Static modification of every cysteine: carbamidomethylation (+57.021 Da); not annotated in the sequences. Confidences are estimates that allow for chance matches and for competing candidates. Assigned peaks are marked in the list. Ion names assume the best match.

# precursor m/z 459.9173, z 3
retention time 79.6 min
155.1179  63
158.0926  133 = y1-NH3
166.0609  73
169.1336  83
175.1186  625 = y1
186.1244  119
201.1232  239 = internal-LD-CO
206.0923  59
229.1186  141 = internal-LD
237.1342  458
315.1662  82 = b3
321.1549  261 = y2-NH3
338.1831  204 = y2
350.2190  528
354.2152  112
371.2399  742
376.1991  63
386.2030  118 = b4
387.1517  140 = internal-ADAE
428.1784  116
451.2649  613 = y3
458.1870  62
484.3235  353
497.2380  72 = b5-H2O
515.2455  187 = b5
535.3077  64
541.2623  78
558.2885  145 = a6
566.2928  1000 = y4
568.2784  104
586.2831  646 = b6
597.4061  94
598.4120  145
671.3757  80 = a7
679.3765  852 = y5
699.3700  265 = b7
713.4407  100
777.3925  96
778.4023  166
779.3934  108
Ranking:
* KADAEAILDIYR: very strong, 99%
Precursor mass error: +0.1 ppm; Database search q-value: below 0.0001; Species: Cupriavidus metallidurans; Observed mass: 1376.730 Da; Order not shown by the fragments: K1-D3
Probable co-eluting peptide: VHLPSQDILPVR, charge 3, m/z 458.60; its peaks: b2 (237.1342), b3 (350.2190), y3 (371.2399), y4 (484.3235), y5 (597.4061), b7 (777.3925)

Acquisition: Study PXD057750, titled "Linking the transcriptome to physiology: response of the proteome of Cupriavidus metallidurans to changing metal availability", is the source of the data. Derived from Cupriavidus metallidurans CH34. Experimental condition: medium: Tris-buffered mineral salt medium with sodium gluconate. Digestion enzyme: trypsin. Instrument and fragmentation method: Orbitrap Exploris 480, HCD.